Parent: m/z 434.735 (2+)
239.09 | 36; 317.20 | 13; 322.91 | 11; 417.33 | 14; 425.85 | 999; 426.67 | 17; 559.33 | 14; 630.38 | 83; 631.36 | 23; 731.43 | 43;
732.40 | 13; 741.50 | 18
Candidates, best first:
1. HTALEAAR: probable, 90%
2. HTADVAVR: unlikely, 5%
More than one sequence is compatible with the scan.
Modifications: none
Formula: C36H61N13O12
Calculated monoisotopic mass: 867.4563 Da
Observed mass: 867.455 Da
Order not shown by the fragments: A3-E5, A6-R8
Peak labels for the leading candidate: 239.09 [b2], 317.20 [y3], 425.85 [parent-H2O++], 630.38 [y6], 631.36 [y6 13C], 731.43 [y7], 732.40 [y7 13C]

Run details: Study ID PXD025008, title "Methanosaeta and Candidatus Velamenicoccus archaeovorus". Sample details: run type: fraction series; organism: Methanosaeta and Candidatus Velamenicoccus archaeovorus (enrichment culture); material: cells; medium: methanogenic medium with limonene as carbon source; fraction: gel slice 10. Proteolysis: trypsin. Setup: LTQ Orbitrap Velos, CID. Fragment tolerance: 0.5 m/z.